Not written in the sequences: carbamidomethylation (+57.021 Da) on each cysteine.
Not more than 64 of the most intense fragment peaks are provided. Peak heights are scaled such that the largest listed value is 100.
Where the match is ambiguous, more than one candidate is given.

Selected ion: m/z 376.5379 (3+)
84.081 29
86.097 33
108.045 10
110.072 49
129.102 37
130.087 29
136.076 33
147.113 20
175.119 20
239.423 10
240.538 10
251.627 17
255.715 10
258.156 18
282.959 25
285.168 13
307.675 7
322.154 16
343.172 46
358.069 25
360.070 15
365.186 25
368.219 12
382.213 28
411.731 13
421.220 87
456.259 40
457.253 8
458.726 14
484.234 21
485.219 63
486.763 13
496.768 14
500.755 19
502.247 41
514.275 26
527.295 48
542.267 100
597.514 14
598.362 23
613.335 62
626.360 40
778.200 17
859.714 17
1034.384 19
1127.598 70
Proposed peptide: RADIAVHSMK
Confidence in the match: 0.99
Modifications: none
Share of listed intensity explained: 49%
Backbone bonds with an ion: 6 of 9
Peak labels:
147.113 → y1
365.186 → y3
502.247 → y4
251.627 → y4++
343.172 → b3
456.259 → b4
527.295 → b5
626.360 → b6
382.213 → b7++
129.102 → y1-H2O
130.087 → y1-NH3
484.234 → y4-H2O
485.219 → y4-NH3
1127.598 → precursor
84.081 → immonium K-NH3
86.097 → immonium L/I
110.072 → immonium H

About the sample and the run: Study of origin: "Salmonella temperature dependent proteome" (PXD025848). The sample was obtained from Salmonella enterica subsp. enterica serovar Typhimurium str. 14028S. Late-log cells lysed in 9.3 M urea; DTT reduction, iodoacetamide alkylation, LysC/trypsin digestion; nano-LC on PepMap C18 (50 cm, 180 min gradient) with Q Exactive Plus, data-dependent MS/MS, label-free quantification. Recorded for this sample: strain: 14028s (NCTC 12023); genotype: wild type; material: whole cell lysate; treatment: growth temperature 20 °C; medium: LB medium. The digestion used trypsin.